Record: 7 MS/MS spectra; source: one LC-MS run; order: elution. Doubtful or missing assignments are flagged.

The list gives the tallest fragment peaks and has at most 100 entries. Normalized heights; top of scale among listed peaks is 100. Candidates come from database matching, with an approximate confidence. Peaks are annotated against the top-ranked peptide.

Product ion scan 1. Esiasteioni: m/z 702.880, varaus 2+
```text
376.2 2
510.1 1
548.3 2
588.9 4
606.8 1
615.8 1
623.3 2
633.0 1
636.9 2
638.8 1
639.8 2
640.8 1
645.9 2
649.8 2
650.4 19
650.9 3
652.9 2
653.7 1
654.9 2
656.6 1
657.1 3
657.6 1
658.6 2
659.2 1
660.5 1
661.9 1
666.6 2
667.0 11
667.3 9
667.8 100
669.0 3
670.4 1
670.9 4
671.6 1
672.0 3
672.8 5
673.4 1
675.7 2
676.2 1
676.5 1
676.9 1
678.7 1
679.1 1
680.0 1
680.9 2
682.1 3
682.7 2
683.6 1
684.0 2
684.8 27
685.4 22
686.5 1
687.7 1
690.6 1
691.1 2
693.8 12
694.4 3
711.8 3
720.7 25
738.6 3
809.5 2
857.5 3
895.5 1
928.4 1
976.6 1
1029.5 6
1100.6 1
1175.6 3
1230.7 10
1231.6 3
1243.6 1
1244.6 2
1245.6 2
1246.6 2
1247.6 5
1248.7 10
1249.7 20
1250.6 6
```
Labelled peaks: 857.5 is y7, 1029.5 is y9 +TA, 376.2 is b1 +(+304.21)-A, 685.4 is b4 +TAH, 1230.7 is b9, 667.3 is b4-H2O, 693.8 is prec-H2O++, 686.5 is b4 isotope, 1231.6 is b9 isotope
Suggested sequence: (+304.21)-ATAHPLYGDR
Confidence: confident, 99%
Alternative assignments: none
Chemical formula: C56[13C]7H98N16[15N]2O18
Intensity explained: 17%
Organism: Streptomyces formicae
Measured neutral mass: 1403.745 Da

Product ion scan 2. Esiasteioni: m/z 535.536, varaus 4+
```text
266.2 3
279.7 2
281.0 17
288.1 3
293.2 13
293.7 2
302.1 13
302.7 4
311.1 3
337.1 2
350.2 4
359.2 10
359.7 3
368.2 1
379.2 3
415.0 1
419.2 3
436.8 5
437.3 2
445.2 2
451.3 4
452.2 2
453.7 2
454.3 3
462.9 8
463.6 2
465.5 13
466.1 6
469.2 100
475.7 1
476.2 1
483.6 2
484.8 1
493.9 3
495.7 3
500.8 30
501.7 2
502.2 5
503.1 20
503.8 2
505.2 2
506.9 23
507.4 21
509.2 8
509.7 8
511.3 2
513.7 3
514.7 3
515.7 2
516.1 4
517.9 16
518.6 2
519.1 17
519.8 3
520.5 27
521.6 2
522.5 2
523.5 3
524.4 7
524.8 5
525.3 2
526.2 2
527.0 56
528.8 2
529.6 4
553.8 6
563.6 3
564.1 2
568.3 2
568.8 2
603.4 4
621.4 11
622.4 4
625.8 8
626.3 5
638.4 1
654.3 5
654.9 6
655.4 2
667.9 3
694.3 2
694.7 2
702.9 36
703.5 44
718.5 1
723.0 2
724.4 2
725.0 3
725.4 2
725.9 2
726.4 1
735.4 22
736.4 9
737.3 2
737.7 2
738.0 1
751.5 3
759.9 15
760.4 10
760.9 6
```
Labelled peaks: 702.9 is y13++, 469.2 is y13+++, 759.9 is y14++ +N, 419.2 is b1 +(+304.21)-N, 520.5 is b2 +T, 621.4 is b3 +T, 735.4 is b4 +N, 521.6 is b2 isotope, 622.4 is b3 isotope, 736.4 is b4 isotope
Suggested sequence: (+304.21)-NTTNPGN(+0.98)SVHLPRPSSR
Confidence: likely, 80%
Alternative assignments: other, unlikely, 20%
Measured neutral mass: 2138.115 Da

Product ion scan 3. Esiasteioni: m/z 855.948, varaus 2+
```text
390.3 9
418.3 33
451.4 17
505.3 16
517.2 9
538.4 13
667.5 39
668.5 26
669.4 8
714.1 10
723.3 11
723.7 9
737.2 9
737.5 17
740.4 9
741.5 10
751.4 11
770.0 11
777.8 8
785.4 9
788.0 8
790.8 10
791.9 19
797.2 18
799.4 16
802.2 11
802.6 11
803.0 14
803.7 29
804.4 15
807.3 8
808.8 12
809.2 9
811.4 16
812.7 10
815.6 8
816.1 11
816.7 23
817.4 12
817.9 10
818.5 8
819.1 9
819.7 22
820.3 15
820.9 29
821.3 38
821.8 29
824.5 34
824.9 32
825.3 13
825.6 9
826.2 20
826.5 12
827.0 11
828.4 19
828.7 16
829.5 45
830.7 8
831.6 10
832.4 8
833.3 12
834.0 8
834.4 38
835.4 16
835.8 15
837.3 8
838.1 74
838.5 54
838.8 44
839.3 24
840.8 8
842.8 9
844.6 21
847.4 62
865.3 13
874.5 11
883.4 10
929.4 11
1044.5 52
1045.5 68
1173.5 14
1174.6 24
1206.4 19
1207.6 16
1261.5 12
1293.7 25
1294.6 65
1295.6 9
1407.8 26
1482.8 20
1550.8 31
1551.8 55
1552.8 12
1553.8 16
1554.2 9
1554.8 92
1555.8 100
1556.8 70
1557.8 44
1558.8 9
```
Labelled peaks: 451.4 is y1 +K(+304.21), 538.4 is y2 +S, 667.5 is y3 +E, 883.4 is y5 +TD, 1293.7 is y8 +SYC(+57.02), 418.3 is b1 +(+304.21)-L, 505.3 is b2 +S, 828.4 is b4 +YC(+57.02), 929.4 is b5 +T, 1044.5 is b6 +D, 1173.5 is b7 +E, 390.3 is a1, 847.4 is prec-H2O++
Suggested sequence: (+304.21)-LSYC(+57.02)TDESK(+304.21)
Confidence: probable, 90%
Alternative assignments: none
Chemical formula: C61[13C]14H121N13[15N]4O25S
Intensity explained: 15%
Organism: Streptomyces formicae
Measured neutral mass: 1709.881 Da

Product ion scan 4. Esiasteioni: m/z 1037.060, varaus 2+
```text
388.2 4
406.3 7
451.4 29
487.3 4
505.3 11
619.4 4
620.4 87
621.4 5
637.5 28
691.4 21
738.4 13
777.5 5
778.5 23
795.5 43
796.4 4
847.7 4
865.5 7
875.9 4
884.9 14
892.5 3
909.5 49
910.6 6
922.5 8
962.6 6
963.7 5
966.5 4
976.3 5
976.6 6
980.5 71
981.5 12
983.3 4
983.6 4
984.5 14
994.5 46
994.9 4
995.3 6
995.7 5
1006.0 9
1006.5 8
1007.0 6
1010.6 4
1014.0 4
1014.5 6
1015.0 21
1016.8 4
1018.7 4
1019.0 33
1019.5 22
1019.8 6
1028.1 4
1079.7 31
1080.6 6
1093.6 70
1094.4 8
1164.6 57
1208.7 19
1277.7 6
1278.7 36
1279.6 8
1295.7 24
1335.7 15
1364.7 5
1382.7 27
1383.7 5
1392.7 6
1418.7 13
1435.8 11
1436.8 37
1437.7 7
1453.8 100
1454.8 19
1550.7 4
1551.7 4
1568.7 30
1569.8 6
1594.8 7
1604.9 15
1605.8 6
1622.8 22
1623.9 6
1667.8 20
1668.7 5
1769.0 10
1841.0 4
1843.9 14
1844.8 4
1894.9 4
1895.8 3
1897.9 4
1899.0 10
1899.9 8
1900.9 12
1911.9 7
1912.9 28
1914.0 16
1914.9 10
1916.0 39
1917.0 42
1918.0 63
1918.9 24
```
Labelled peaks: 451.4 is y1 +K(+304.21), 637.5 is y2 +W, 738.4 is y3 +T, 795.5 is y4 +G, 909.5 is y5 +N, 980.5 is y6 +A, 1079.7 is y7 +V, 1208.7 is y8 +E, 1295.7 is y9 +S, 1382.7 is y10 +S, 1453.8 is y11 +A, 1568.7 is y12 +D, 1667.8 is y13 +V, 406.3 is b1 +(+304.21)-T, 505.3 is b2 +V, 620.4 is b3 +D, 691.4 is b4 +A, 778.5 is b5 +S, 865.5 is b6 +S, 994.5 is b7 +E, 1093.6 is b8 +V, 1164.6 is b9 +A, 1278.7 is b10 +N, 1335.7 is b11 +G, 1436.8 is b12 +T, 1622.8 is b13 +W, 619.4 is y2-H2O, 777.5 is y4-H2O, 892.5 is y5-NH3, 962.6 is y6-H2O, 1277.7 is y9-H2O, 1364.7 is y10-H2O, 1435.8 is y11-H2O, 487.3 is b2-H2O, 976.6 is b7-H2O, 1418.7 is b12-H2O, 1604.9 is b13-H2O, 966.5 is a7, 1594.8 is a13, 1028.1 is prec-H2O++, 621.4 is b3 isotope, 796.4 is y4 isotope, 910.6 is y5 isotope, 981.5 is y6 isotope, 1080.6 is y7 isotope, 1279.6 is b10 isotope, 1383.7 is y10 isotope, 1437.7 is b12 isotope, 1454.8 is y11 isotope, 1569.8 is y12 isotope, 1623.9 is b13 isotope, 1668.7 is y13 isotope
Suggested sequence: (+304.21)-TVDASSEVANGTWK(+304.21)
Confidence: confident, 99%
Alternative assignments: none
Chemical formula: C78[13C]14H147N19[15N]4O30
Intensity explained: 67%
Organism: Streptomyces formicae
Measured neutral mass: 2072.105 Da

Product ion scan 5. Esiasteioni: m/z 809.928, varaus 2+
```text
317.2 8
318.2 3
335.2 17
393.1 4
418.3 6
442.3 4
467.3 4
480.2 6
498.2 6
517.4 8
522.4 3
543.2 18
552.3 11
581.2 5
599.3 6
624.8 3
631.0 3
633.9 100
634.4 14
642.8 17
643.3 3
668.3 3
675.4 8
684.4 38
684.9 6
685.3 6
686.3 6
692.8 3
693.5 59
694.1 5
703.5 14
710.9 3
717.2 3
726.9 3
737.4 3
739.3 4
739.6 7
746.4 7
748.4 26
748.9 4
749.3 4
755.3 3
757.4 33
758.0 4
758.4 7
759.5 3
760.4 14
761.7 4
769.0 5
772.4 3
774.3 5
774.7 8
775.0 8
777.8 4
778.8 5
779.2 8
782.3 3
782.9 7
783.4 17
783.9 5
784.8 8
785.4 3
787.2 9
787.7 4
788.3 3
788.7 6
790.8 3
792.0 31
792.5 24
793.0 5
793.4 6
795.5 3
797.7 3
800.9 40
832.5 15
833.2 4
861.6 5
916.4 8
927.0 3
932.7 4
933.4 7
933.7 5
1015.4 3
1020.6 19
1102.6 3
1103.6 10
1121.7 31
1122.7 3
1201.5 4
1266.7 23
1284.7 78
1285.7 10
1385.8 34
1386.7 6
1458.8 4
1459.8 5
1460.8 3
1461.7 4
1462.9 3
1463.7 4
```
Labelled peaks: 335.2 is y3 +TQS, 498.2 is y4 +Y, 599.3 is y5 +T, 686.3 is y6 +S, 787.2 is y7 +T, 916.4 is y8 +E, 1015.4 is y9 +V, 1201.5 is y11 +VS, 418.3 is b1 +(+304.21)-I, 517.4 is b2 +V, 703.5 is b4 +SV, 832.5 is b5 +E, 933.7 is b6 +T, 1020.6 is b7 +S, 1121.7 is b8 +T, 1284.7 is b9 +Y, 1385.8 is b10 +T, 317.2 is y3-H2O, 480.2 is y4-H2O, 581.2 is y5-H2O, 668.3 is y6-H2O, 1103.6 is b8-H2O, 1266.7 is b9-H2O, 675.4 is a4, 800.9 is prec-H2O++, 1122.7 is b8 isotope, 1285.7 is b9 isotope, 1386.7 is b10 isotope
Suggested sequence: (+304.21)-IVSVETSTYTQS
Confidence: confident, 99%
Alternative assignments: none
Chemical formula: C64[13C]7H116N14[15N]2O26
Intensity explained: 37%
Organism: Streptomyces formicae
Measured neutral mass: 1617.841 Da

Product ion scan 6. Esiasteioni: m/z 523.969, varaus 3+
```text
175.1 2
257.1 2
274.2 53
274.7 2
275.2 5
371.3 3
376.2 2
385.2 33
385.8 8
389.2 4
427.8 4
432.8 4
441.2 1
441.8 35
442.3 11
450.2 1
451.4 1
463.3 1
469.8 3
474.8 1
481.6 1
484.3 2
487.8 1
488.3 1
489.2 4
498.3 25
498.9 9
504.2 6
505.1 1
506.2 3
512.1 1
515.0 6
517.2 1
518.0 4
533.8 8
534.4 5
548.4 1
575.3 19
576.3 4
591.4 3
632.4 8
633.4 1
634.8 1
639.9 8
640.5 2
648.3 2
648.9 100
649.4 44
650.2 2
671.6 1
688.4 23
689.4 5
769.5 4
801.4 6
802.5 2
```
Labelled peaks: 175.1 is y1 +R, 274.2 is y2 +V, 389.2 is y3 +D, 504.2 is y4 +N(+0.98), 575.3 is y5 +A, 688.4 is y6 +L, 801.4 is y7 +L, 469.8 is y8++ +H, 632.4 is b3 +(+304.21)-LVD, 769.5 is b4 +H, 441.8 is b5++ +L, 498.3 is b6++ +L, 533.8 is b7++ +A, 591.4 is b8++ +N(+0.98), 648.9 is b9++ +D, 371.3 is y3-H2O, 432.8 is b5-H2O++, 639.9 is b9-H2O++, 385.2 is b4++ or y10+++, 505.1 is y4 isotope, 576.3 is y5 isotope, 633.4 is b3 isotope, 802.5 is y7 isotope
Suggested sequence: (+304.21)-LVDHLLAN(+0.98)DVR
Confidence: confident, 99%
Alternative assignments: none
Chemical formula: C63[13C]7H117N17[15N]2O21
Intensity explained: 72%
Organism: Streptomyces formicae
Measured neutral mass: 1568.885 Da

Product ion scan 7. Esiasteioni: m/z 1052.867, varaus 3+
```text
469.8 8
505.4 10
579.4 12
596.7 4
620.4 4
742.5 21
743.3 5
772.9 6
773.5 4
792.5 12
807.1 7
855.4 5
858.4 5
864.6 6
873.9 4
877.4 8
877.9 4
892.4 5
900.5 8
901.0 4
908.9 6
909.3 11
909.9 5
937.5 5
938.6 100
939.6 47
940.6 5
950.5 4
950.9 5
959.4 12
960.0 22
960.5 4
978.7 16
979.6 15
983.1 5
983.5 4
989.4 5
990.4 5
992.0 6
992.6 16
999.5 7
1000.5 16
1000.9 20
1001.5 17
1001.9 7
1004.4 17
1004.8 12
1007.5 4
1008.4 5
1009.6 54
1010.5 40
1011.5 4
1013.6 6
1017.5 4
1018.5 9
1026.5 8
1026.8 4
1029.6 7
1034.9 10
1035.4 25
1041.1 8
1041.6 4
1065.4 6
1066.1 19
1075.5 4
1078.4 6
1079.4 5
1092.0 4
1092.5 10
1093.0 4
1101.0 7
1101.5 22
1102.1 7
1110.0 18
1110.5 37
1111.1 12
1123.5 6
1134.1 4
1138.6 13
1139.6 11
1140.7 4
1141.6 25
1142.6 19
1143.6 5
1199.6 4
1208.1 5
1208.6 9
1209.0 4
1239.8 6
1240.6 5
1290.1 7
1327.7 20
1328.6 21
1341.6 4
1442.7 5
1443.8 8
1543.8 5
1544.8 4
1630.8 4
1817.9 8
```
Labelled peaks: 579.4 is y2 +K(+304.21)Q, 742.5 is y3 +Y, 938.6 is y5 +PV, 469.8 is y5++, 1009.6 is y6 +A, 1138.6 is y7 +E, 1239.8 is y8 +T, 620.4 is b3 +(+304.21)-DIS, 877.4 is b6 +GSL, 978.7 is b7 +T, 1141.6 is b8 +Y, 1327.7 is b9 +W, 1442.7 is b10 +D, 1543.8 is b11 +T, 1630.8 is b12 +S, 909.3 is b14++ +DA, 959.4 is b15++ +T, 1110.5 is b18++ +TEA, 1208.6 is b20++ +PV, 992.6 is y6-NH3, 1000.9 is b16-H2O++, 1101.0 is b18-H2O++, 505.4 is a2 or y6++, 743.3 is y3 isotope, 939.6 is y5 isotope, 1010.5 is y6 isotope, 1139.6 is y7 isotope, 1142.6 is b8 isotope, 1544.8 is b11 isotope
Suggested sequence: (+304.21)-DISGSLTYWDTSDATTEAPVYK(+304.21)Q
Confidence: confident, 99%
Alternative assignments: none
Chemical formula: C128[13C]14H216N28[15N]4O48
Intensity explained: 50%
Organism: Streptomyces formicae
Measured neutral mass: 3155.579 Da

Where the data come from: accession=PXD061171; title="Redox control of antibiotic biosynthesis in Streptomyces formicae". The sample derives from Streptomyces formicae. Conditions of this sample: material: whole-cell biomass; medium: SFM agar; time: 5 days growth. Digestion enzyme: trypsin. MS2 spectra: CID, acquired on Orbitrap Eclipse. Fragment tolerance: 0.5 m/z.